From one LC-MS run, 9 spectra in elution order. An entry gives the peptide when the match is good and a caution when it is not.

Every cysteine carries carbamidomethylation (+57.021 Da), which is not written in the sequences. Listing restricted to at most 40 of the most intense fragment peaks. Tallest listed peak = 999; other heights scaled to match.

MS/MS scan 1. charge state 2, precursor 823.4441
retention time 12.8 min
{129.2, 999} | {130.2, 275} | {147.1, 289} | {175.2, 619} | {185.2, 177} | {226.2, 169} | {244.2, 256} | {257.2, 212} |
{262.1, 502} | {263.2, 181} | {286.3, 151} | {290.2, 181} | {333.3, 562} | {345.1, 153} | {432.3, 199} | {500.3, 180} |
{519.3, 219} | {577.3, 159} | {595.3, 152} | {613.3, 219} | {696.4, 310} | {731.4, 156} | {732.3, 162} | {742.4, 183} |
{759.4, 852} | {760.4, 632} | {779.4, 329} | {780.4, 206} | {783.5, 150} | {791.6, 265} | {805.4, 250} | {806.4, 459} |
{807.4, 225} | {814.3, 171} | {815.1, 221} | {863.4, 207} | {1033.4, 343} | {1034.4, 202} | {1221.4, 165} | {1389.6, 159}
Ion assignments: 147.1 is y1 +K; 262.1 is y2 +D; 333.3 is y3 +A; 432.3 is y4 +V; 519.3 is y5 +S; 863.4 is y8 +SQE; 1033.4 is y10 +GL; 1389.6 is y13 +NEL; 759.4 is y14^2 +K; 257.2 is b2 +KK; 500.3 is b4 +NE; 613.3 is b5 +L; 783.5 is b7 +GL; 129.2 is y1-H2O; 244.2 is y2-H2O; 595.3 is b5-H2O; 814.3 is prec-H2O^2; 1034.4 is y10 iso1
Candidate: KKNELGLSQESVADK, secure, 99%
Share of listed intensity explained: 51%
Residues the ladder does not order: N3-E4, G6-L7, S8-E10

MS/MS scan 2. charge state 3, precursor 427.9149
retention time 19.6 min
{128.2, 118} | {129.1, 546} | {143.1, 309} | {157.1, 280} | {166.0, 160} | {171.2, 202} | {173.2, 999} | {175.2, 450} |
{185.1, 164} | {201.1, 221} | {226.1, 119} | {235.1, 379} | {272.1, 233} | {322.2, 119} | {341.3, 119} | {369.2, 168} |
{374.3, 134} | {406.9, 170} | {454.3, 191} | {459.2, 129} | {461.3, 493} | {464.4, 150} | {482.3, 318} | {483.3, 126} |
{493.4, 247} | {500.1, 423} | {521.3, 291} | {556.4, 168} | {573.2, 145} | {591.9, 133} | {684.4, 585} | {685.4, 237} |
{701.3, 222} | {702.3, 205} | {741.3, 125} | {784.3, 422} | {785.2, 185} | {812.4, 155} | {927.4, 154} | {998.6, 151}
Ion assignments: 175.2 is y1 +R; 374.3 is y3 +AK; 521.3 is y4 +F; 684.4 is y5 +Y; 812.4 is y6 +K; 406.9 is y6^2; 927.4 is y7 +D; 464.4 is y7^2; 998.6 is y8 +A; 500.1 is y8^2; 556.4 is y9^2 +L; 591.9 is y10^2 +A; 171.2 is b2 +VA; 157.1 is y1-H2O; 143.1 is a2; 685.4 is y5 iso1
Candidate: VALADKYFAKR, secure, 99%
Share of listed intensity explained: 39%
Residues the ladder does not order: A9-K10

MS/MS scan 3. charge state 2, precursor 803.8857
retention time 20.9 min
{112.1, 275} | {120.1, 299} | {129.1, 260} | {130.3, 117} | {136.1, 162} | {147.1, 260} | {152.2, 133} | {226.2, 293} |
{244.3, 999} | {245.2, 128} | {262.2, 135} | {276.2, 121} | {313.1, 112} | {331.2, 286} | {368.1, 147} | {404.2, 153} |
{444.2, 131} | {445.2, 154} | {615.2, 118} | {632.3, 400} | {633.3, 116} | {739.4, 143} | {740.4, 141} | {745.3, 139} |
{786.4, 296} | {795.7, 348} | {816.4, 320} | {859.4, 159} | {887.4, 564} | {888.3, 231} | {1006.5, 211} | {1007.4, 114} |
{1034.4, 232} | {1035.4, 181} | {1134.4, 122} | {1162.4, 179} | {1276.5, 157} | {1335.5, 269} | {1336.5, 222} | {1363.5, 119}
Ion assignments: 147.1 is y1 +K; 244.3 is y2 +P; 331.2 is y3 +S; 445.2 is y4 +N; 632.3 is b5; 745.3 is b6 +L; 816.4 is b7 +A; 887.4 is b8 +A; 444.2 is b8^2; 1034.4 is b9 +F; 1162.4 is b10 +Q; 1276.5 is b11 +N; 1363.5 is b12 +S; 226.2 is y2-H2O; 313.1 is y3-H2O; 615.2 is b5-NH3; 859.4 is a8; 1006.5 is a9; 129.1 is a1 or y1-H2O; 120.1 is immonium F; 633.3 is b5 iso1; 888.3 is b8 iso1; 1035.4 is b9 iso1
Candidate: RAECDLAAFQNSPK, secure, 99%
Share of listed intensity explained: 66%
Residues the ladder does not order: R1-D5

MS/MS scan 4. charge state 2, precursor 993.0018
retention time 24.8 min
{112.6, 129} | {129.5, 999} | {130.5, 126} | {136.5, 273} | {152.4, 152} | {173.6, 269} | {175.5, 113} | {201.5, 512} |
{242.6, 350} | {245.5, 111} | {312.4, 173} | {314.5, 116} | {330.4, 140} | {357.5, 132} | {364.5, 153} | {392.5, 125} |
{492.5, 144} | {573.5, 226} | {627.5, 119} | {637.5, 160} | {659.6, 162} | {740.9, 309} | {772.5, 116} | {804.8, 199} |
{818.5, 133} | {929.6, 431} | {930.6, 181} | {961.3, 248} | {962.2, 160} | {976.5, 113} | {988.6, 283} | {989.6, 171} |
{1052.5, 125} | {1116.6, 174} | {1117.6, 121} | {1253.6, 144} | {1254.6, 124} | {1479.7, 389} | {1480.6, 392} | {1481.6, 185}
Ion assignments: 1052.5 is y9; 659.6 is y11^2 +HQ; 772.5 is y13^2 +PE
Candidate: SLLKPEHQGLATEVM(+15.99)CR, probable, 90%
Share of listed intensity explained: 5%
Residues the ladder does not order: S1-K4, P5-E6, H7-Q8, G9-R17

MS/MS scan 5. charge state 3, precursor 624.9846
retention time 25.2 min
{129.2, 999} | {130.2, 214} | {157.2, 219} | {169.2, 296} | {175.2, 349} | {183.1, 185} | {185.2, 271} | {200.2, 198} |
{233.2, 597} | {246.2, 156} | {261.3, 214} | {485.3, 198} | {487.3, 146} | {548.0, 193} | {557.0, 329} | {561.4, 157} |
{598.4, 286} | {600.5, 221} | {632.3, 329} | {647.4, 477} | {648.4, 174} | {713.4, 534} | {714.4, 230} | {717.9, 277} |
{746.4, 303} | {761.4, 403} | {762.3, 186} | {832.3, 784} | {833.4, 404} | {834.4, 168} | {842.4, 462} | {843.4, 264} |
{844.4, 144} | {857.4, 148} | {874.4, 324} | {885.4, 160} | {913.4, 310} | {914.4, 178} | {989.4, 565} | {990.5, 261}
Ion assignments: 175.2 is y1 +R; 561.4 is y4 +EQE; 632.3 is y5 +A; 761.4 is y6 +E; 832.3 is y7 +A; 485.3 is b4; 598.4 is b5 +L; 713.4 is b6 +D; 842.4 is b7 +E; 913.4 is b8 +A; 557.0 is b10^2 +KA; 157.2 is y1-H2O; 548.0 is b10-H2O^2; 129.2 is a1; 714.4 is b6 iso1; 762.3 is y6 iso1; 833.4 is y7 iso1; 843.4 is b7 iso1; 914.4 is b8 iso1
Candidate: RSQILDEAKAEAEQER, secure, 99%
Share of listed intensity explained: 55%
Residues the ladder does not order: R1-I4, E13-E15

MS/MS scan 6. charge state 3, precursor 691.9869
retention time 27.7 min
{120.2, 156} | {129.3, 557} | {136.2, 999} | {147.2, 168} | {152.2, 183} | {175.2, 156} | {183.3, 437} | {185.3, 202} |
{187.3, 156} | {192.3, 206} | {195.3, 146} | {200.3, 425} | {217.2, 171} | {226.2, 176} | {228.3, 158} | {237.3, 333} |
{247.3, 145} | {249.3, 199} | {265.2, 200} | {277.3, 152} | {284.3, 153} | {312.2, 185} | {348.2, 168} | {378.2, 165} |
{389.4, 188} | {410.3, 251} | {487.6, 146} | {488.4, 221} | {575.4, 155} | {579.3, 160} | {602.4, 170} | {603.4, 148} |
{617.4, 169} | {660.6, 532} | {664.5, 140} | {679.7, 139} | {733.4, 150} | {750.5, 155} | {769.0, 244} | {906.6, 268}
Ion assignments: 147.2 is y1 +K; 389.4 is y3 +NK; 195.3 is y3^2; 488.4 is y4 +V; 750.5 is y6 +FD; 228.3 is b2 +QV; 129.3 is y1-H2O; 733.4 is y6-NH3; 200.3 is a2; 120.2 is immonium F
Candidate: QVIDDM(+15.99)ATDATM(+15.99)FDVNKK, probable, 90%
Share of listed intensity explained: 25%
Residues the ladder does not order: Q1-V2, I3-M12, F13-D14, N16-K17

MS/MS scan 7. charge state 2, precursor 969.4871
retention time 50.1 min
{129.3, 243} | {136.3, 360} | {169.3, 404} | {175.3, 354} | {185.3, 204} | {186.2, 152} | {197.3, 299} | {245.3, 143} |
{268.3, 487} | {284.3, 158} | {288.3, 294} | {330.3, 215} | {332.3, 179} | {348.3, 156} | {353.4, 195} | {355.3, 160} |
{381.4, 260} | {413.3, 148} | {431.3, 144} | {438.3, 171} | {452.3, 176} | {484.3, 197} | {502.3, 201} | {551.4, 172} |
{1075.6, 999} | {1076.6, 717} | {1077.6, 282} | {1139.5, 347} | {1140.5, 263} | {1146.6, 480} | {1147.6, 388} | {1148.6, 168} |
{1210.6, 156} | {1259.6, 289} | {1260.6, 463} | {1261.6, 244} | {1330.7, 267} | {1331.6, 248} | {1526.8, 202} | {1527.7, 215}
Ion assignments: 175.3 is y1 +R; 1139.5 is y10; 1210.6 is y11 +A; 348.3 is b3 +LSM(+15.99); 330.3 is b3-H2O; 136.3 is immonium Y; 1140.5 is y10 iso1
Candidate: LSM(+15.99)PVALAPVGLCGM(+15.99)YAR, uncertain, 60%; or something unlisted, uncertain, 40%

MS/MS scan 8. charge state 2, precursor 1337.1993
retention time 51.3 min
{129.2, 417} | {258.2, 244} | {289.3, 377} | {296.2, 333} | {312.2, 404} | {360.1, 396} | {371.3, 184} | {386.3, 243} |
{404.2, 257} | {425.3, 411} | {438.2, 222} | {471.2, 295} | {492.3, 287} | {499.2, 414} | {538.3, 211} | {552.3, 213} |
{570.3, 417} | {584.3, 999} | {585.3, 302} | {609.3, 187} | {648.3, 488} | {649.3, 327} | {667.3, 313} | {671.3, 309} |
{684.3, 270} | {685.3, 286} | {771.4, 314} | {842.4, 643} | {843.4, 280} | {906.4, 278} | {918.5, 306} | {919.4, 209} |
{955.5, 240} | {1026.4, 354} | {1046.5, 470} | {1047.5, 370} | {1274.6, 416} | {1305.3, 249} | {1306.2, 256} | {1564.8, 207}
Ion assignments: 289.3 is y3 +AAK; 404.2 is y4 +D; 648.3 is y6 +PM(+15.99); 906.4 is y10; 386.3 is b4; 499.2 is b5 +L; 570.3 is b6 +A; 684.3 is b7 +N; 771.4 is b8 +S; 918.5 is b9 +F; 1046.5 is b10 +K; 552.3 is b6-H2O; 667.3 is b7-NH3; 471.2 is a5; 919.4 is b9 iso1; 1047.5 is b10 iso1
Candidate: KGAELANSFKPDVIIALGGGSPM(+15.99)DAAK, probable, 90%
Share of listed intensity explained: 39%
Residues the ladder does not order: K1-E4, P11-L17, G18-S21, P22-M23, A25-K27

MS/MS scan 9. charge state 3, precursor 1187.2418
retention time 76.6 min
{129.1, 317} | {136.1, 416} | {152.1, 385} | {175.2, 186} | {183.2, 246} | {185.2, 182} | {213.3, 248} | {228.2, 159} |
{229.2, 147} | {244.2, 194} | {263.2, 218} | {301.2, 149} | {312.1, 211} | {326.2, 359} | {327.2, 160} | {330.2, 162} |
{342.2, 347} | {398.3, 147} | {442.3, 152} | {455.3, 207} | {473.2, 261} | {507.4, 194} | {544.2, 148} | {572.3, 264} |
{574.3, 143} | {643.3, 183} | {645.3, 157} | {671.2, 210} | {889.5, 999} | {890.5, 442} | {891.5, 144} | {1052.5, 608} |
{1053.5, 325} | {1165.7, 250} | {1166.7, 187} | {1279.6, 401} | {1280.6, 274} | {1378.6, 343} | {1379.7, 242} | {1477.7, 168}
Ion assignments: 175.2 is y1 +R; 574.3 is y5; 645.3 is y6 +A; 889.5 is y8 +PF; 1052.5 is y9 +Y; 1165.7 is y10 +L; 1279.6 is y11 +N; 1378.6 is y12 +V; 1477.7 is y13 +V; 301.2 is b3 +GQD; 244.2 is b5^2 +DA; 228.2 is y2-H2O; 136.1 is immonium Y; 890.5 is y8 iso1; 1053.5 is y9 iso1; 1166.7 is y10 iso1; 1280.6 is y11 iso1; 1379.7 is y12 iso1
Candidate: GQDDAIM(+15.99)EEHQIQPIDM(+15.99)VVVNLYPFAQTVAR, probable, 90%
Share of listed intensity explained: 54%
Residues the ladder does not order: G1-D3, D4-A5, I6-V18, P24-F25, Q27-A30

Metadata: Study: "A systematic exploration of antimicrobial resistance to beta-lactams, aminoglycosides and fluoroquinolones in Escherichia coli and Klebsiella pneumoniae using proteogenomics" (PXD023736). Sample organism: Escherichia coli. Clinical Escherichia coli and Klebsiella pneumoniae isolates were profiled by whole genome sequencing, broth microdilution susceptibility testing and shotgun proteomics to see which antimicrobial resistance proteins can be detected by LC-MS/MS and explain resistance to beta-lactams, aminoglycosides and fluoroquinolones. Protein abundances, including porins, were compared between resistant and susceptible isolates. Conditions of this sample: material: cell pellet; medium: Mueller-Hinton II broth; time: overnight culture. Digestion enzyme: trypsin. Precursors were fragmented using HCD; instrument: Orbitrap Fusion Lumos. Fragment masses are of low resolution, good to about 0.5 m/z.